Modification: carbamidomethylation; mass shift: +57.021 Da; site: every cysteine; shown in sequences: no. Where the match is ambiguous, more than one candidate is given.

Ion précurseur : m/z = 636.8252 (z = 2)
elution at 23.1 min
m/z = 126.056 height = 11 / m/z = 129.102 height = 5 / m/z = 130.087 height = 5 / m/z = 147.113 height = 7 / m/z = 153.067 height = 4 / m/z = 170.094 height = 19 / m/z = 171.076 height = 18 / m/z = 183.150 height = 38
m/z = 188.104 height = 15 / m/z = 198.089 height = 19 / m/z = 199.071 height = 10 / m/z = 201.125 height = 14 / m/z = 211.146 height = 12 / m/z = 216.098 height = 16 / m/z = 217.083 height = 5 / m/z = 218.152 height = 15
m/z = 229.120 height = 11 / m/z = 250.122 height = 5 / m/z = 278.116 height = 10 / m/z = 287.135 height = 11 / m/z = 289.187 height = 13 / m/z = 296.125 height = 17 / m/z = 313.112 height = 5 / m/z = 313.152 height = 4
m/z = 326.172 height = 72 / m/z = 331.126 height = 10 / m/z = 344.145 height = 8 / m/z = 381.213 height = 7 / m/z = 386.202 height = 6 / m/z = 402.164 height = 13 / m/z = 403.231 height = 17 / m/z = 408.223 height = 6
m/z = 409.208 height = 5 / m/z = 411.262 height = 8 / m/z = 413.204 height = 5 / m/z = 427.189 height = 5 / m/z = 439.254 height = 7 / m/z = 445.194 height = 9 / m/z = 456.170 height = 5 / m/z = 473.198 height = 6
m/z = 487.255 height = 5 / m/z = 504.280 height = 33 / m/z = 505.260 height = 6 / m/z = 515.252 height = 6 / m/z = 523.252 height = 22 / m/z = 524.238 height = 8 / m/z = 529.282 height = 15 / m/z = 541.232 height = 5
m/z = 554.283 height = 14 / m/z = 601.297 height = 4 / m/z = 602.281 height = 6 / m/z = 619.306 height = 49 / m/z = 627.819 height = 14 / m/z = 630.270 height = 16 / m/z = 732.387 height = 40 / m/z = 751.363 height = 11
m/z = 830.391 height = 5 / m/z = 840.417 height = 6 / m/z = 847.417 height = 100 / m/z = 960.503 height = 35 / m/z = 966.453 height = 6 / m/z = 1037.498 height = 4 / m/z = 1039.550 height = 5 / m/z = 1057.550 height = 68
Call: QSPIDIDTNAAK, 99%
Modified residues: none; Calculated monoisotopic mass: 1271.6357 Da; Backbone bonds with an ion: 10 of 11; From protein: Carbonic anhydrase 2 (CA2, P00919); Protein's organism: Oryctolagus cuniculus; Order not fixed by the main ion series: Q1-S2
Fragment ions:
m/z = 126.056 height = 11 ion = none / m/z = 129.102 height = 5 ion = y1-H2O / m/z = 130.087 height = 5 ion = y1-NH3 / m/z = 147.113 height = 7 ion = y1 / m/z = 153.067 height = 4 ion = none / m/z = 170.094 height = 19 ion = none / m/z = 171.076 height = 18 ion = none / m/z = 183.150 height = 38 ion = internal PI-CO
m/z = 188.104 height = 15 ion = a2 / m/z = 198.089 height = 19 ion = b2-H2O / m/z = 199.071 height = 10 ion = b2-NH3 / m/z = 201.125 height = 14 ion = y2-NH3 / m/z = 211.146 height = 12 ion = internal PI / m/z = 216.098 height = 16 ion = b2 / m/z = 217.083 height = 5 ion = internal DT / m/z = 218.152 height = 15 ion = y2
m/z = 229.120 height = 11 ion = internal ID / m/z = 250.122 height = 5 ion = none / m/z = 278.116 height = 10 ion = none / m/z = 287.135 height = 11 ion = internal TNA / m/z = 289.187 height = 13 ion = y3 / m/z = 296.125 height = 17 ion = b3-NH3 / m/z = 313.112 height = 5 ion = none / m/z = 313.152 height = 4 ion = b3
m/z = 326.172 height = 72 ion = internal PID / m/z = 331.126 height = 10 ion = internal DTN / m/z = 344.145 height = 8 ion = internal DID / m/z = 381.213 height = 7 ion = none / m/z = 386.202 height = 6 ion = y4-NH3 / m/z = 402.164 height = 13 ion = internal DTNA / m/z = 403.231 height = 17 ion = y4 / m/z = 408.223 height = 6 ion = b4-H2O
m/z = 409.208 height = 5 ion = b4-NH3 / m/z = 411.262 height = 8 ion = none / m/z = 413.204 height = 5 ion = internal SPID / m/z = 427.189 height = 5 ion = none / m/z = 439.254 height = 7 ion = internal PIDI / m/z = 445.194 height = 9 ion = internal DIDT / m/z = 456.170 height = 5 ion = none / m/z = 473.198 height = 6 ion = none
m/z = 487.255 height = 5 ion = y5-NH3 / m/z = 504.280 height = 33 ion = y5 / m/z = 505.260 height = 6 ion = none / m/z = 515.252 height = 6 ion = none / m/z = 523.252 height = 22 ion = b5-H2O / m/z = 524.238 height = 8 ion = b5-NH3 / m/z = 529.282 height = 15 ion = y10++ / m/z = 541.232 height = 5 ion = none
m/z = 554.283 height = 14 ion = internal PIDID / m/z = 601.297 height = 4 ion = y6-H2O / m/z = 602.281 height = 6 ion = y6-NH3 / m/z = 619.306 height = 49 ion = y6 / m/z = 627.819 height = 14 ion = parent-H2O++ / m/z = 630.270 height = 16 ion = none / m/z = 732.387 height = 40 ion = y7 / m/z = 751.363 height = 11 ion = b7-H2O
m/z = 830.391 height = 5 ion = y8-NH3 / m/z = 840.417 height = 6 ion = none / m/z = 847.417 height = 100 ion = y8 / m/z = 960.503 height = 35 ion = y9 / m/z = 966.453 height = 6 ion = b9-H2O / m/z = 1037.498 height = 4 ion = b10-H2O / m/z = 1039.550 height = 5 ion = y10-H2O / m/z = 1057.550 height = 68 ion = y10

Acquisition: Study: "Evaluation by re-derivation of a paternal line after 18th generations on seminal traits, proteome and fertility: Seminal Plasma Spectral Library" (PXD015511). Sample: Oryctolagus cuniculus. Sample details: strain: paternal line R; material: seminal plasma; extract: 1D SDS-PAGE gel slices, in-gel trypsin digest. Digest: trypsin. The mass spectrometer used for acquisition was TripleTOF 5600.